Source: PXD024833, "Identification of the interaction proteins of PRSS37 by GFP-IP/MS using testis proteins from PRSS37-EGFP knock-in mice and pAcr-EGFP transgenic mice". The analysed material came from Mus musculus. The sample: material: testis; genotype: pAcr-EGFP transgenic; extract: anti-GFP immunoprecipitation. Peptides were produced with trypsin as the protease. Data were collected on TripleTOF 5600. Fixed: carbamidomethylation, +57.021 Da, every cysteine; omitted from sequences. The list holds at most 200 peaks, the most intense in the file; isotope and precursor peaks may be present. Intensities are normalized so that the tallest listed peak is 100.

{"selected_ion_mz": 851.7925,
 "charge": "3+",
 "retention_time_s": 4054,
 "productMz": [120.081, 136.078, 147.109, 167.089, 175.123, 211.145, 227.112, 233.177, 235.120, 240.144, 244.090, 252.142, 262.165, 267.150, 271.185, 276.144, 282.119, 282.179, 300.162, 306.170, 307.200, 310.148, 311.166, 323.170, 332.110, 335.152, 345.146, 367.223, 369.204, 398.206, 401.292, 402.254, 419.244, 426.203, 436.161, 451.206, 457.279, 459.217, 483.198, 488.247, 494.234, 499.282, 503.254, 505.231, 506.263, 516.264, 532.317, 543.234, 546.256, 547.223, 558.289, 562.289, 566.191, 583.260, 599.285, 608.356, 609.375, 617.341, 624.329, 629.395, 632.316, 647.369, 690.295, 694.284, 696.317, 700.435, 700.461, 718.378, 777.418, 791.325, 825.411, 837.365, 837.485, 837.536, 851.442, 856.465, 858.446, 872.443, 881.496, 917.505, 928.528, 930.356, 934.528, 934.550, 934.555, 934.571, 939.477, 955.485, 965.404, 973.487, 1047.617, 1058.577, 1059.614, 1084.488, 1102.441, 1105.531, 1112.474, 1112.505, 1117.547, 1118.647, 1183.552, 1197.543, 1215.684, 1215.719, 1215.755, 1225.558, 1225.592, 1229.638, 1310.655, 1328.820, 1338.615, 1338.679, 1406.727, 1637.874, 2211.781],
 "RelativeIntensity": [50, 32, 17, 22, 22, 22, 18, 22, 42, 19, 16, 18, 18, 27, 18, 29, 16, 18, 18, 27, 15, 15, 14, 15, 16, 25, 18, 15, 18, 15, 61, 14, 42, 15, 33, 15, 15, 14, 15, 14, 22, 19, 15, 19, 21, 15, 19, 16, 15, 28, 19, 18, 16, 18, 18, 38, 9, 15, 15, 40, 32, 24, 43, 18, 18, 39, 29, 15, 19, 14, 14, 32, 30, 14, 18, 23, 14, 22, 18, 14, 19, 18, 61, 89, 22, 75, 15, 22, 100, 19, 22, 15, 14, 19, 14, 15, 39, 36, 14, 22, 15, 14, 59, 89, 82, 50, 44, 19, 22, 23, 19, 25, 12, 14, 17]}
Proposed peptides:
  KGSQECFQFILPALPHAIDLLR 99%
Modified residues: only the fixed ones
Mass error: -0.7 ppm
Intensity explained: 32%
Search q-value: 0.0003
From protein: Gephyrin (Gphn, Q8BUV3)
Organism: Mus musculus
Precursor neutral mass: 2552.356 Da
Order not fixed by the main ion series: K1-C6, I18-D19, L20-R22
Ion assignments: 965.404 is b8, 934.550 is y8, 1215.719 is y11, 401.292 is y3, 120.081 is imm F, 1225.558 is b10, 690.295 is b6, 419.244 is y7 2+, 629.395 is y5, 700.435 is y6, 1112.474 is b9, 608.356 is y11 2+, 436.161 is int CFQ, 837.365 is b7, 837.485 is y7, 1328.820 is y12, 1047.617 is y9, 1118.647 is y10, 499.282 is y4-NH3, 1084.488 is a9, 282.179 is int LPA, 917.505 is y8-NH3